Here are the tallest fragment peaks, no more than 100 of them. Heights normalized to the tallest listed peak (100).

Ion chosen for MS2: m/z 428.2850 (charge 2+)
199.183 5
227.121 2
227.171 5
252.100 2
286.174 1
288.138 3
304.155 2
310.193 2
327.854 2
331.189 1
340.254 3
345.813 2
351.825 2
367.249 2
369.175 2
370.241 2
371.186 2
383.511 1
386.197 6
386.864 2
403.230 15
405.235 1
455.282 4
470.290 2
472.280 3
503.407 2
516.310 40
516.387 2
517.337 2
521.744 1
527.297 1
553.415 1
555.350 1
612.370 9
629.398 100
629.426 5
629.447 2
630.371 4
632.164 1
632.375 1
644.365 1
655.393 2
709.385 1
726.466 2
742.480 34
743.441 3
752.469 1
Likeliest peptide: LLLIVER
Estimated confidence: firm
Also possible: none found
Elemental formula: C40H74N10O10; Error: -4.1 ppm; Matched intensity: 76%; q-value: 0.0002; Protein match: Nitrogen assimilation regulatory protein ntrX (ntrX, A0A0H3C963); Organism: Caulobacter vibrioides
Identified fragments: {"629.398": "y5+", "516.310": "y4+", "742.480": "y6+", "403.230": "y3+", "612.370": "y5-NH3+", "386.197": "y3-NH3+", "227.171": "b2+", "199.183": "a2+", "455.282": "internal LIVE", "340.254": "b3+"}

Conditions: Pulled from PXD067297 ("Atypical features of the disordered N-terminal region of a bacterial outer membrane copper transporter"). Organism(s): Caulobacter vibrioides NA1000. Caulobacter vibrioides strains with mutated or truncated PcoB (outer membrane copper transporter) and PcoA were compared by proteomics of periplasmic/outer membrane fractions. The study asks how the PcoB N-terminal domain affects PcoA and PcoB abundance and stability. Sample details: strain: NA1000; medium: PYE. The digesting enzyme was trypsin. Instrument | timsTOF Pro.